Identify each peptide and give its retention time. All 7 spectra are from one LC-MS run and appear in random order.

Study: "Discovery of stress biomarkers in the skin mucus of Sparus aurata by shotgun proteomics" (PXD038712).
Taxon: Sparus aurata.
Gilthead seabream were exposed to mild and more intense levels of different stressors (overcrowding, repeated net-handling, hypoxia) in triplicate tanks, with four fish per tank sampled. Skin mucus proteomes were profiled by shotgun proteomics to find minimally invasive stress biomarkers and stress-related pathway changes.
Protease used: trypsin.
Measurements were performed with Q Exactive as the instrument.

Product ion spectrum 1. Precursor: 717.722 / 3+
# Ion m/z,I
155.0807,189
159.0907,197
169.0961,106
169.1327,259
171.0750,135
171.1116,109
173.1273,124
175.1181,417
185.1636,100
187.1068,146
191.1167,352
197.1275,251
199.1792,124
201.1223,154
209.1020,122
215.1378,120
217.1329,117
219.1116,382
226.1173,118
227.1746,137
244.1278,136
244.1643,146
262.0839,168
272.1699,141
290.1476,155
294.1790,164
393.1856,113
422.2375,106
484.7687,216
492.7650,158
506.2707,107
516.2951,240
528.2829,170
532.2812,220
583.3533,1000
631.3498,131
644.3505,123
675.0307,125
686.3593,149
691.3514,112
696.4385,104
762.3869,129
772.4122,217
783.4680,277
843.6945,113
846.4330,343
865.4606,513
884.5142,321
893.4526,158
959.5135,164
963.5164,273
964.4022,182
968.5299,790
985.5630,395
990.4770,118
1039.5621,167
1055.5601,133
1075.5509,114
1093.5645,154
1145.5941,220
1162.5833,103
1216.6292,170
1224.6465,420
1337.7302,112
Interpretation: AGPPVPASHIGQAPVQQPMIR (99%)
Peak assignments:
m/z 175.1181: y1
m/z 516.2951: y4
m/z 644.3505: y5
m/z 772.4122: y6
m/z 968.5299: y8
m/z 484.7687: y8²⁺
m/z 1039.5621: y9
m/z 1224.6465: y11
m/z 1337.7302: y12
m/z 865.4606: y16²⁺
m/z 963.5164: y18²⁺
m/z 675.0307: y19³⁺
m/z 226.1173: b3
m/z 422.2375: b5
m/z 492.7650: b11²⁺
m/z 294.1790: int PPV
m/z 393.1856: int PASH
m/z 506.2707: int PASHI
Eluted at 82.4 min

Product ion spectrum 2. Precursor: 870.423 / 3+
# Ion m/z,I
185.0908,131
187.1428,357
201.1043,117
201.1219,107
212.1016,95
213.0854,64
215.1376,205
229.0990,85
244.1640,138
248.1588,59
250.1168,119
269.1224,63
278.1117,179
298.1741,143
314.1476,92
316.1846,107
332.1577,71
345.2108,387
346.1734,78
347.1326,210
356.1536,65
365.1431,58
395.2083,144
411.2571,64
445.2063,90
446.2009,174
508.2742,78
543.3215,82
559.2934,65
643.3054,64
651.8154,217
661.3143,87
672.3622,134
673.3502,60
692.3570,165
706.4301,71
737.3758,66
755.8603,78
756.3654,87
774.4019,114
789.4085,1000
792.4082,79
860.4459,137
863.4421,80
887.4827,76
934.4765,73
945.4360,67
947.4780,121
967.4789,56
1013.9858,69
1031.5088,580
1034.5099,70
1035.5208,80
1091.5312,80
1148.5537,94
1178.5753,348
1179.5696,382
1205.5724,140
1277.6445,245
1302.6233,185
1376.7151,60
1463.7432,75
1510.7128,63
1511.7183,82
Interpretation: TLTLTDFLAEDSPGGGSSAPPSYPTK (99%)
Peak assignments:
m/z 248.1588: y2
m/z 345.2108: y3
m/z 508.2742: y4
m/z 692.3570: y6
m/z 789.4085: y7
m/z 395.2083: y7²⁺
m/z 860.4459: y8
m/z 947.4780: y9
m/z 1034.5099: y10
m/z 1091.5312: y11
m/z 1148.5537: y12
m/z 1205.5724: y13
m/z 1302.6233: y14
m/z 651.8154: y14²⁺
m/z 215.1376: b2
m/z 316.1846: b3
m/z 792.4082: b7
m/z 643.3054: y14-NH3²⁺
m/z 298.1741: b3-H2O
m/z 411.2571: b4-H2O
m/z 774.4019: b7-H2O
m/z 887.4827: b8-H2O
m/z 187.1428: a2
m/z 185.0908: int SP
m/z 212.1016: int PGG
m/z 269.1224: int PGGG
m/z 356.1536: int PGGGS
m/z 445.2063: int PPSY
m/z 1035.5208: y10+i
Eluted at 139.5 min

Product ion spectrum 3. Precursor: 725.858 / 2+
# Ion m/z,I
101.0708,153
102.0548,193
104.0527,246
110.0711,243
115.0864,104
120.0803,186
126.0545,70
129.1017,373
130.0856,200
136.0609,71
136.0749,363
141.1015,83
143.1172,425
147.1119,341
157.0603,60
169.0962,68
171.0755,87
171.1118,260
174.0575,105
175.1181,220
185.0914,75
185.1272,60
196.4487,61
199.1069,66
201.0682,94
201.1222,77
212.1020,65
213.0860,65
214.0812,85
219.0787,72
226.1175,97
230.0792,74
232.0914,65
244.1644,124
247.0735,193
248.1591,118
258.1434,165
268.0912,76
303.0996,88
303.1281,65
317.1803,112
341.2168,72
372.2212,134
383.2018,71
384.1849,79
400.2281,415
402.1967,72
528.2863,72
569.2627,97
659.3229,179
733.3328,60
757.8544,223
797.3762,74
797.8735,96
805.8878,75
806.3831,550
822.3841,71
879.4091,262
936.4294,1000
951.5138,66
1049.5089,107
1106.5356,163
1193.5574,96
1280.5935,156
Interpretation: AVSSGIGGYMQPGAR (99%)
Peak assignments:
m/z 175.1181: y1
m/z 400.2281: y4
m/z 528.2863: y5
m/z 659.3229: y6
m/z 822.3841: y7
m/z 879.4091: y8
m/z 936.4294: y9
m/z 1049.5089: y10
m/z 1106.5356: y11
m/z 1193.5574: y12
m/z 1280.5935: y13
m/z 171.1118: b2
m/z 258.1434: b3
m/z 402.1967: b5
m/z 383.2018: y4-NH3
m/z 384.1849: b5-H2O
m/z 143.1172: a2
m/z 214.0812: int SSG-H2O
m/z 226.1175: int QP
m/z 232.0914: int SSG
m/z 101.0708: Q immonium
m/z 104.0527: M immonium
m/z 136.0749: Y immonium
Eluted at 59.9 min

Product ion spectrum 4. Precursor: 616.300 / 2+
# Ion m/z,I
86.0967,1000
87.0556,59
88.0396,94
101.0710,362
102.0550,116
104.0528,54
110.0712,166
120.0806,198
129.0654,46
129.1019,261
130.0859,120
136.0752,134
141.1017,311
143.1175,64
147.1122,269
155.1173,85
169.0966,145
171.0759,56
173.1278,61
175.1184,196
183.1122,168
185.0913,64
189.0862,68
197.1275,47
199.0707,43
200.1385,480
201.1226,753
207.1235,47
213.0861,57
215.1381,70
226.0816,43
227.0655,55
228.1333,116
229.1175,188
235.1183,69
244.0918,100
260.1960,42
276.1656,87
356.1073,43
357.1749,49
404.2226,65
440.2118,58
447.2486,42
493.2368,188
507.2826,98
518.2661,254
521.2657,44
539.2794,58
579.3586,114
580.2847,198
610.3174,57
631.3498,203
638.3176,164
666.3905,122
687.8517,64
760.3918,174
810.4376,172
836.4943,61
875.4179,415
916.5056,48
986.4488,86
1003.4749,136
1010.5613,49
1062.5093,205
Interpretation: DLQDELNQTR (99%)
Peak assignments:
m/z 175.1184: y1
m/z 276.1656: y2
m/z 404.2226: y3
m/z 518.2661: y4
m/z 631.3498: y5
m/z 760.3918: y6
m/z 875.4179: y7
m/z 1003.4749: y8
m/z 229.1175: b2
m/z 357.1749: b3
m/z 986.4488: y8-NH3
m/z 493.2368: y8-H2O²⁺
m/z 88.0396: a1
m/z 201.1226: a2
m/z 244.0918: int QD
m/z 86.0967: L/I immonium
m/z 87.0556: N immonium
m/z 101.0710: Q immonium
m/z 102.0550: E immonium
Further peaks fit a co-eluting peptide: NLPPSGTVASSGISPHVVK (3+, m/z 616.34): y1 147.1122, b2 228.1333, y5 579.3586, y6 666.3905, y8 836.4943, y10 1010.5613
Eluted at 62.3 min

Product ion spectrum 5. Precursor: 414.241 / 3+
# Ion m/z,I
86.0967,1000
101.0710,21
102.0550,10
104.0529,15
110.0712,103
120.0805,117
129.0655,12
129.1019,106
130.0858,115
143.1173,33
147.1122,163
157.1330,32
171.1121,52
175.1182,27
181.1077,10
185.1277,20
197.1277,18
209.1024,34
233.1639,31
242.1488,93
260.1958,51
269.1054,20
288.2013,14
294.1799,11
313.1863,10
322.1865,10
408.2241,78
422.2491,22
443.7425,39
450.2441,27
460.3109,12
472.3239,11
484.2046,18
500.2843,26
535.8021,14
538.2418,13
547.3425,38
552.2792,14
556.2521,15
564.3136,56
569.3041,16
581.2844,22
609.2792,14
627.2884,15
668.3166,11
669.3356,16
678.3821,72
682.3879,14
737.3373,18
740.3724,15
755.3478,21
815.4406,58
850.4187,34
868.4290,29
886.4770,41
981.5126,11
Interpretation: LGALAHMSSLLK (99%)
Peak assignments:
m/z 147.1122: y1
m/z 260.1958: y2
m/z 460.3109: y4
m/z 547.3425: y5
m/z 678.3821: y6
m/z 815.4406: y7
m/z 408.2241: y7²⁺
m/z 886.4770: y8
m/z 443.7425: y8²⁺
m/z 500.2843: y9²⁺
m/z 535.8021: y10²⁺
m/z 564.3136: y11²⁺
m/z 171.1121: b2
m/z 242.1488: b3
m/z 868.4290: b9
m/z 981.5126: b10
m/z 129.1019: y1-H2O
m/z 130.0858: y1-NH3
m/z 850.4187: b9-H2O
m/z 143.1173: a2
m/z 101.0710: int GA-CO
m/z 129.0655: int GA
m/z 157.1330: int AL-CO
m/z 181.1077: int AH-CO
m/z 185.1277: int AL
m/z 209.1024: int AH
m/z 269.1054: int HM
m/z 313.1863: int GALA
m/z 322.1865: int LAH
m/z 86.0967: L/I immonium
m/z 104.0529: M immonium
m/z 110.0712: H immonium
Eluted at 108.6 min

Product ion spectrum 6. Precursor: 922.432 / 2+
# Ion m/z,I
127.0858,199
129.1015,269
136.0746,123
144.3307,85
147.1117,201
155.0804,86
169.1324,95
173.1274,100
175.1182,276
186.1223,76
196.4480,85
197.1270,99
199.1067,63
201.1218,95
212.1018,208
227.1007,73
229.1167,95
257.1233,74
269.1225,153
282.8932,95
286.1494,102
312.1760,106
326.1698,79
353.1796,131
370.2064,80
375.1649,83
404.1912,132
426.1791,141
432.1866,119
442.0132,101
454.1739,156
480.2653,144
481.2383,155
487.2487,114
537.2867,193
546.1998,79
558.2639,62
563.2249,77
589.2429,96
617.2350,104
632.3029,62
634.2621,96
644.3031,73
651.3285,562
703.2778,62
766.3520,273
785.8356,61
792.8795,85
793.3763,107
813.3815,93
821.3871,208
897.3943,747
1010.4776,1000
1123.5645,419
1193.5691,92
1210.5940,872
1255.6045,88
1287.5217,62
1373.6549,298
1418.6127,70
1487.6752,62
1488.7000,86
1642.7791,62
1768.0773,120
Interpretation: AMGPNYSIIMDNGPAHR (99%)
Peak assignments:
m/z 175.1182: y1
m/z 312.1760: y2
m/z 480.2653: y4
m/z 537.2867: y5
m/z 651.3285: y6
m/z 766.3520: y7
m/z 897.3943: y8
m/z 1010.4776: y9
m/z 1123.5645: y10
m/z 1210.5940: y11
m/z 1373.6549: y12
m/z 792.8795: y14²⁺
m/z 821.3871: y15²⁺
m/z 634.2621: b6
m/z 1193.5691: y11-NH3
m/z 454.1739: b5-NH3
m/z 617.2350: b6-NH3
m/z 703.2778: b7-H2O
m/z 127.0858: int GP-CO
m/z 155.0804: int GP
m/z 173.1274: int SI-CO
m/z 201.1218: int SI
m/z 212.1018: int PN
m/z 269.1225: int GPN
m/z 375.1649: int PNY
m/z 432.1866: int GPNY
m/z 136.0746: Y immonium
m/z 793.3763: y14²⁺+i
Eluted at 82.0 min

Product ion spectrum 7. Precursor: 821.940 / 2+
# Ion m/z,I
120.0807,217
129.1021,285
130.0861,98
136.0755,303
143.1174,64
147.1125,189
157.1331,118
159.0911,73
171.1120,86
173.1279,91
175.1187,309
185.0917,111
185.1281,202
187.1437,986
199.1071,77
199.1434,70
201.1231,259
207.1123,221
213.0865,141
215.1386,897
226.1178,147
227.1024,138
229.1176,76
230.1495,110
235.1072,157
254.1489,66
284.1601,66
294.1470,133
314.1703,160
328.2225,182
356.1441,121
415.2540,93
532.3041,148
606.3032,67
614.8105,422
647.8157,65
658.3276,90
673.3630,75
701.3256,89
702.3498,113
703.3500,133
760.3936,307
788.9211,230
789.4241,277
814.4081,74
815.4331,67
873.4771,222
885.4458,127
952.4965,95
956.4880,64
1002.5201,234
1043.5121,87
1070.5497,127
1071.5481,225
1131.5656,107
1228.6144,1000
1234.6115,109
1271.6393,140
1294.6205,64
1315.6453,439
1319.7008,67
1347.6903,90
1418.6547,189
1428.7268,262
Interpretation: TILSPEELSQQLER (99%)
Peak assignments:
m/z 175.1187: y1
m/z 673.3630: y5
m/z 760.3936: y6
m/z 873.4771: y7
m/z 1002.5201: y8
m/z 1131.5656: y9
m/z 1228.6144: y10
m/z 614.8105: y10²⁺
m/z 1315.6453: y11
m/z 658.3276: y11²⁺
m/z 1428.7268: y12
m/z 215.1386: b2
m/z 328.2225: b3
m/z 415.2540: b4
m/z 606.3032: y10-NH3²⁺
m/z 952.4965: b9-H2O
m/z 187.1437: a2
m/z 173.1279: int LS-CO
m/z 185.0917: int SP
m/z 199.1071: int PE-CO
m/z 201.1231: int LS
m/z 227.1024: int PE
m/z 356.1441: int PEE
Further peaks fit a co-eluting peptide: QSQSSQQSSVPDYSAALAEYYR (3+, m/z 822.38): y5 701.3256, y6 814.4081, y7 885.4458, y8 956.4880, y9 1043.5121, y12 1418.6547
Eluted at 112.5 min